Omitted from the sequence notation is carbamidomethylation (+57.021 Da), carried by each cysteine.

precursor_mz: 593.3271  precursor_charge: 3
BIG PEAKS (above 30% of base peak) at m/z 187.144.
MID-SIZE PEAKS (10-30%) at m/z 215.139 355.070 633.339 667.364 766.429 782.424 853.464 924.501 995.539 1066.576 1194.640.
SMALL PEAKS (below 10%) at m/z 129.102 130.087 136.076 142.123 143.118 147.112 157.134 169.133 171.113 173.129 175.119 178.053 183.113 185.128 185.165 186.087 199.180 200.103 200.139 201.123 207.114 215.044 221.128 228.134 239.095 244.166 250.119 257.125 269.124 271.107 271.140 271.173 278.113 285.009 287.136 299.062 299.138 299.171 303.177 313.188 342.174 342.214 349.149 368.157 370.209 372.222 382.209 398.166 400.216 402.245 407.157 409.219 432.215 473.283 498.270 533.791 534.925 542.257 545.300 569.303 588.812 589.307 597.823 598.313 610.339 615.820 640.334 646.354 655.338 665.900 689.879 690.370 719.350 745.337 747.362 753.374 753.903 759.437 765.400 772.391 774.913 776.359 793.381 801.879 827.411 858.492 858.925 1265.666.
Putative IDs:
  TLGGAIAQAAASVGHAVGAR (0.99)
Modifications: none
Calculated mass: 1776.9595 Da
Precursor error: -0.0 ppm
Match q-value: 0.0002
Source protein: Pyruvate kinase (pykA, Q0RH54)
Position in protein: 351-370
Species: Frankia alni
Labelled peaks: int LG-CO (143.118), int AI-CO (157.134), int LG (171.113), y1 (175.119), int AI (185.128), int GGA (186.087), a2 (187.144), int AQ (200.103), b2 (215.139), int LGG (228.134), a3 (244.166), int AQA (271.140), int LGGA (299.171), y3 (303.177), int IAQ (313.188), a5 (372.222), b5-H2O (382.209), b5 (400.216), y4 (402.245), y5 (473.283), y11 2+ (498.270), y12 2+ (533.791), y13-H2O 2+ (588.812), y13-NH3 2+ (589.307), y13 2+ (597.823), y6 (610.339), y14 2+ (633.339), y7 (667.364), y15 2+ (689.879), y17 2+ (753.903), y8 (766.429), y18 2+ (782.424), y9 (853.464), y10 (924.501), y11 (995.539), y12 (1066.576), y13 (1194.640), y14 (1265.666)

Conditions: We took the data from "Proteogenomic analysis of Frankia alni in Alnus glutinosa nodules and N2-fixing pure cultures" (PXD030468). Taxonomy: Frankia alni. Sample conditions: strain: ACN14a. For digestion, trypsin was used. The instrument used was Q Exactive HF.